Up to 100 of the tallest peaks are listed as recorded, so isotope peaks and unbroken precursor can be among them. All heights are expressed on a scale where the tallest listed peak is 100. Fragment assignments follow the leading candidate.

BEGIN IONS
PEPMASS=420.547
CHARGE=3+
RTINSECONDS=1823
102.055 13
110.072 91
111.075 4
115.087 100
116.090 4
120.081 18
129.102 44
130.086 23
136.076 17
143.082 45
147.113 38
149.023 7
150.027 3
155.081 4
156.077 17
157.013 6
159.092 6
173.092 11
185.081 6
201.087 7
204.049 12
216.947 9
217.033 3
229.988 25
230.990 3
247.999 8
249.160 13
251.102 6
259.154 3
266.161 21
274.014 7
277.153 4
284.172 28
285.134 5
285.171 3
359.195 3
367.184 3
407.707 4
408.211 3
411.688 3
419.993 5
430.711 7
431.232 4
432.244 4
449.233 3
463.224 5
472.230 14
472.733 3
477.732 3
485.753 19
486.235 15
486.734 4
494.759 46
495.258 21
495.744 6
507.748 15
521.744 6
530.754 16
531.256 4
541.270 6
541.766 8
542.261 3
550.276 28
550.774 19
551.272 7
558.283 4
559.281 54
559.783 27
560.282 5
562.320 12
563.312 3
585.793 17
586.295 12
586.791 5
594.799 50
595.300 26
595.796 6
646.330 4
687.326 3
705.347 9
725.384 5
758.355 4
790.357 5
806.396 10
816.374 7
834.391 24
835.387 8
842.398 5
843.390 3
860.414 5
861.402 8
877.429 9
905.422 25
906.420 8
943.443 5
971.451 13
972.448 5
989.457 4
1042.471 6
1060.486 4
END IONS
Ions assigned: [(102.055, "immonium E"), (110.072, "immonium H"), (111.075, "immonium H iso1"), (115.087, "a2"), (116.090, "a2 iso1"), (120.081, "immonium F"), (129.102, "y1-H2O"), (130.086, "y1-NH3"), (143.082, "b2"), (147.113, "y1"), (159.092, "immonium W"), (173.092, "int AE-CO"), (201.087, "int AE"), (266.161, "y2-H2O"), (284.172, "y2"), (285.134, "int FH"), (472.230, "int EWR"), (485.753, "y7-H2O^2"), (494.759, "y7^2"), (495.258, "y7^2 iso1"), (550.276, "y8-H2O^2"), (550.774, "y8-H2O^2 iso1"), (551.272, "y8-H2O^2 iso2"), (559.281, "y8^2"), (559.783, "y8^2 iso1"), (560.282, "y8^2 iso2"), (585.793, "y9-H2O^2"), (586.295, "y9-H2O^2 iso1"), (586.791, "y9-H2O^2 iso2"), (594.799, "y9^2"), (595.300, "y9^2 iso1"), (595.796, "y9^2 iso2"), (646.330, "y5")]
Rank 1: AAEWRNTFHK
Confidence in the match: 0.99
Other contenders: n/a
Mods: none
Theoretical neutral mass: 1258.6207 Da
Bond coverage: 6 of 9
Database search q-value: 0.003
Protein match: 2-oxoglutarate dehydrogenase complex component E1 (Ogdh, Q60597)
Location: 490-499
Taxon: Mus musculus
Measured neutral mass: 1258.619 Da
Residues the ladder does not order: W4-R5, N6-F8

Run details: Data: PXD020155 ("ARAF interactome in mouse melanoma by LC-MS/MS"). Material from Mus musculus was analysed. The peptides result from digestion with trypsin. The fragmentation method was HCD, and the measurements were made on Q Exactive HF-X.